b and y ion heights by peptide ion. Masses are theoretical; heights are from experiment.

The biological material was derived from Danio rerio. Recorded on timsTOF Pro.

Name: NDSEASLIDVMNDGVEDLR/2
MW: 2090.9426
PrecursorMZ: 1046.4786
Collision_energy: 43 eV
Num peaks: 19
288.203 32 y2
317.109 78 b3
403.230 71 y3
446.152 26 b4
517.189 100 b5
532.273 48 y4
604.221 66 b6
631.341 51 y5
688.362 10 y6
717.305 11 b7
803.389 15 y7
830.389 26 b8
917.432 30 y8
945.416 10 b9
1044.484 49 b10
1048.473 49 y9
1147.541 38 y10
1175.525 15 b11
1262.568 24 y11

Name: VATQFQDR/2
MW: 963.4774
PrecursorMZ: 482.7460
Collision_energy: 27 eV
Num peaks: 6
290.146 75 y2
418.204 20 y3
565.273 61 y4
693.331 41 y5
794.379 36 y6
865.416 100 y7

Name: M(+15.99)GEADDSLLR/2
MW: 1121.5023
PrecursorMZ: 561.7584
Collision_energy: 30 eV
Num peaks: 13
205.064 14 b2
288.203 48 y2
334.107 48 b3
401.287 17 y3
405.144 32 b4
488.319 77 y4
520.171 35 b5
603.346 38 y5
718.373 100 y6
789.410 90 y7
835.314 12 b8
918.453 16 y8
975.474 28 y9

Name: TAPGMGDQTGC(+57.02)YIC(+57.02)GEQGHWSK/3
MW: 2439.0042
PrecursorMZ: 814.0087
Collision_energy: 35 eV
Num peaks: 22
327.166 63 b4
420.224 76 y3
458.207 37 b5
544.733 100 y9 2+
557.283 13 y4
601.275 59 y10 2+
614.305 13 y5
682.806 27 y11 2+
742.363 40 y6
758.314 65 b8
791.332 60 y13 2+
841.856 65 y14 2+
871.406 32 y7
905.885 13 y15 2+
928.427 37 y8
963.399 43 y16 2+
991.910 93 y17 2+
1057.430 67 y18 2+
1088.458 15 y9
1134.467 37 y20 2+
1201.542 41 y10
1239.477 32 b12

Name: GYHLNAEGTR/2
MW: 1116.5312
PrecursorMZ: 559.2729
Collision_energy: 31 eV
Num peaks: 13
276.167 8 y2
333.188 33 y3
358.151 100 b3
462.231 21 y4
471.235 66 b4
533.268 46 y5
585.278 15 b5
647.311 84 y6
656.315 8 b6
760.395 21 y7
785.358 3 b7
842.379 3 b8
897.454 12 y8

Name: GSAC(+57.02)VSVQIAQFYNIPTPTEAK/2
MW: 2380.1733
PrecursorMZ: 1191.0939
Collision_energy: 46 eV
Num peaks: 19
347.193 100 y3
376.129 51 b4
475.197 43 b5
545.293 51 y5
562.229 37 b6
646.341 23 y6
661.297 9 b7
743.393 98 y7
789.356 65 b8
856.477 28 y8
902.440 10 b9
970.520 25 y9
973.477 28 b10
1101.536 22 b11
1133.584 44 y10
1280.652 21 y11
1408.711 9 y12
1479.748 19 y13
1638.794 13 b15

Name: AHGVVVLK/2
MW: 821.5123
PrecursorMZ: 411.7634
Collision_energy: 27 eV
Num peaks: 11
209.103 29 b2
260.197 32 y2
266.125 17 b3
359.265 14 y3
365.193 100 b4
458.334 19 y4
464.262 76 b5
557.402 4 y5
563.330 53 b6
614.424 34 y6
676.414 16 b7

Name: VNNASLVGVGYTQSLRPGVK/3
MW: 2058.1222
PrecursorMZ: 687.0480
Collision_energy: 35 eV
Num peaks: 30
214.119 44 b2
303.203 39 y3
328.162 8 b3
399.199 37 b4
400.255 94 y4
442.769 66 y8 2+
486.231 8 b5
493.293 41 y9 2+
556.357 38 y5
574.825 39 y10 2+
599.315 53 b6
603.336 100 y11 2+
652.870 65 y12 2+
669.441 35 y6
681.380 83 y13 2+
698.383 8 b7
730.915 63 y14 2+
755.405 35 b8
756.473 40 y7
787.457 9 y15 2+
830.973 64 y16 2+
866.491 48 y17 2+
884.531 19 y8
911.495 26 b10
923.513 9 y18 2+
980.534 32 y19 2+
985.579 9 y9
1148.642 9 y10
1205.664 66 y11
1361.754 46 y13

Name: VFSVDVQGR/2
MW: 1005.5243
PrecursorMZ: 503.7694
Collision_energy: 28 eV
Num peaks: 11
232.140 13 y2
247.144 15 b2
334.176 17 b3
360.199 24 y3
459.267 58 y4
548.271 24 b5
574.294 61 y5
647.340 18 b6
673.363 39 y6
760.395 100 y7
907.463 74 y8